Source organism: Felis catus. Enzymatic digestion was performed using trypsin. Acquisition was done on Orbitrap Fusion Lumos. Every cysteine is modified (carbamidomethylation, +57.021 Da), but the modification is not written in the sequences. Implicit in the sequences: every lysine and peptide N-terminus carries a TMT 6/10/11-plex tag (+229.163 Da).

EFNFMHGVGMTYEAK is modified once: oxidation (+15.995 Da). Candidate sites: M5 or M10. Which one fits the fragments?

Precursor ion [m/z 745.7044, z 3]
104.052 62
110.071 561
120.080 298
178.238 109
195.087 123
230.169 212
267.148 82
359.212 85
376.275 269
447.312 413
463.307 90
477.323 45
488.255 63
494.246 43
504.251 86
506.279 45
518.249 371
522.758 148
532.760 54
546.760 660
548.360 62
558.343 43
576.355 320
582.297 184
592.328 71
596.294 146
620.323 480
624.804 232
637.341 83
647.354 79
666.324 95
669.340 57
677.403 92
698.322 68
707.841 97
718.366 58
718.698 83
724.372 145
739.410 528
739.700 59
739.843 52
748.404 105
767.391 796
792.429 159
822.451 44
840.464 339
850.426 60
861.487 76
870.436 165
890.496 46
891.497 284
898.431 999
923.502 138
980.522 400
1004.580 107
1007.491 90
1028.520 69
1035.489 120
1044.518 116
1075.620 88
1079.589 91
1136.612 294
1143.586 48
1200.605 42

The modification resides on M10; written in full, EFNFMHGVGM(ox)TYEAK. It is M10, and not M5, that fits b6²⁺ at 518.249, b7²⁺ at 546.760 and b5 at 898.431.

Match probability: 0.99
Fragment ions: 104.052: immonium M, 110.071: immonium H, 120.080: immonium F, 195.087: int HG, 230.169: tag ion, 359.212: b1, 376.275: y1, 447.312: y2, 506.279: b2, 518.249: b6²⁺, 546.760: b7²⁺, 558.343: y3-H2O, 576.355: y3, 592.328: a3, 596.294: b8²⁺, 620.323: b3, 624.804: b9²⁺, 637.341: y10-CH4SO²⁺, 669.340: y10²⁺, 698.322: b10²⁺, 724.372: precursor-CH4SO³⁺, 739.410: y4, 739.700: precursor-H2O³⁺, 739.843: b11-H2O²⁺, 767.391: b4, 822.451: y5-H2O, 840.464: y5, 870.436: a5, 898.431: b5, 923.502: y6-CH4SO, 980.522: y7-CH4SO, 1007.491: a6, 1035.489: b6, 1044.518: y7, 1079.589: y8-CH4SO, 1136.612: y9-CH4SO, 1143.586: y8, 1200.605: y9